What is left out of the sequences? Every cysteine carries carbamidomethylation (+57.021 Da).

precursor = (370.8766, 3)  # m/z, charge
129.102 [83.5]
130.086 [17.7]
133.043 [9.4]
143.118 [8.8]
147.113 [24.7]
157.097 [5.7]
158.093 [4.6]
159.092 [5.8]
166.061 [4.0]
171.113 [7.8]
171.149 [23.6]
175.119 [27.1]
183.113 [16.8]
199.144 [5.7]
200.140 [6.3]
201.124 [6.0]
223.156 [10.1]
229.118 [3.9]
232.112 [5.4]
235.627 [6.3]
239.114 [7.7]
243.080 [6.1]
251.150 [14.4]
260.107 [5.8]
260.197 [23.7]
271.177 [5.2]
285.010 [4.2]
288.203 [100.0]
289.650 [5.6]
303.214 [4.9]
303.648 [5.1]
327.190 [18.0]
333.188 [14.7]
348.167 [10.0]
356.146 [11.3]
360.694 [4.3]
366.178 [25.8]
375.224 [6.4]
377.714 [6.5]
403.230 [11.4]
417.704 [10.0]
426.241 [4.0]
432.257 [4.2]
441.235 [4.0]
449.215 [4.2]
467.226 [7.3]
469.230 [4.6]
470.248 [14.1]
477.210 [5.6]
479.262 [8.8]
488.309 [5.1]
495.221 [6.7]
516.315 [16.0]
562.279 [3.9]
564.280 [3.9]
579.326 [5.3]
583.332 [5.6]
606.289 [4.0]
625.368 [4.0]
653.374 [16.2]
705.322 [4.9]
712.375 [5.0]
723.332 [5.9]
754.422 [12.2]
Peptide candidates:
1) KEDIHIDLK - very high
Molecular formula: C49H83N13O16 | Precursor error: -0.1 ppm | Backbone bonds with an ion: 5 of 8 | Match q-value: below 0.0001 | Neutral mass: 1109.608 Da
Identified fragments:
* 129.102 = y1-H2O+
* 147.113 = y1+
* 260.197 = y2+
* 130.086 = y1-NH3+
* 356.146 = b3-NH3+
* 417.704 = b7-NH3++
* 375.224 = y3+
* 488.309 = y4+
* 303.648 = b5-NH3++
* 469.230 = b4-NH3+
* 606.289 = b5-NH3+
* 625.368 = y5+

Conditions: Species listed for the study: Sulfurospirillum multivorans and Sulfurospirillum cavolei NBRC 109482. The sample: material: cells; extract: crude extract, short SDS gel cleanup. The proteins had been digested by trypsin. The mass spectrometer used was Orbitrap Fusion, with HCD as the fragmentation method.